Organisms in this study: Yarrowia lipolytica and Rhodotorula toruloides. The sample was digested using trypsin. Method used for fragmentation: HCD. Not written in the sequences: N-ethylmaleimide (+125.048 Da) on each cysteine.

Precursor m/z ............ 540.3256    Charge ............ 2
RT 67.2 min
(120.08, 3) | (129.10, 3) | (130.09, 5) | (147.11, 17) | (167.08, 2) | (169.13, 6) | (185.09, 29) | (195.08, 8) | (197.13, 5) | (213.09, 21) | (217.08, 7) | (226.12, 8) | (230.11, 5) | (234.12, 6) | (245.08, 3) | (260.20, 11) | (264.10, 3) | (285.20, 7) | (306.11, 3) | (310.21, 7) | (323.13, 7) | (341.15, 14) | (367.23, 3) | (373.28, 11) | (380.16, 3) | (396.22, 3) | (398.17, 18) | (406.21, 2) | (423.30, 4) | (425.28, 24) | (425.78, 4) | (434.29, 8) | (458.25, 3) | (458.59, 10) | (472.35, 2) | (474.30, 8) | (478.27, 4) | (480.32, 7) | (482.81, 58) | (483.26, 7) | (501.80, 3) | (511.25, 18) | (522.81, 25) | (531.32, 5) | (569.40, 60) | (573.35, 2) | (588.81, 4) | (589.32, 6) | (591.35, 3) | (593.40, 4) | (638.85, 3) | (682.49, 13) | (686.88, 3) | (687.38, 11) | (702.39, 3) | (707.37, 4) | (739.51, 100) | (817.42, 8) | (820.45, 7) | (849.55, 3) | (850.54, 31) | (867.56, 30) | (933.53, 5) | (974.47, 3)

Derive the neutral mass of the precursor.
1078.637 Da, where the mass equals 2 times (m/z − 1.00728).

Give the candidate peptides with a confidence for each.
DPQGLPVLIK
Probability correct: 0.99

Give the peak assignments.
y1-H2O = 129.10 | y1-NH3 = 130.09 | y1 = 147.11 | int. PV-CO = 169.13 | a2 = 185.09 | b2-H2O = 195.08 | int. PV = 197.13 | b2 = 213.09 | int. PQ = 226.12 | y2 = 260.20 | y5^2+ = 285.20 | int. LPV = 310.21 | b3-H2O = 323.13 | b3 = 341.15 | int. GLPV = 367.23 | y3 = 373.28 | b4-H2O = 380.16 | int. PQGL = 396.22 | b4 = 398.17 | int. LPVL = 423.30 | y8-NH3^2+ = 425.78 | y8^2+ = 434.29 | y4 = 472.35 | y9-NH3^2+ = 474.30 | y9^2+ = 482.81 | a5 = 483.26 | b5 = 511.25 | precursor-H2O^2+ = 531.32 | y5 = 569.40 | y6 = 682.49 | b7 = 707.37 | y7 = 739.51 | b8 = 820.45 | y8-NH3 = 850.54 | y8 = 867.56 | b9 = 933.53

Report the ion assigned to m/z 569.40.
Identity of m/z 569.40: y5 - the last 5 residues (PVLIK), charge 1+.

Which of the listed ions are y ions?
y1, y2, y3, y4, y5, y6, y7, y8 and y9.

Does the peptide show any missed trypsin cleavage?
Zero.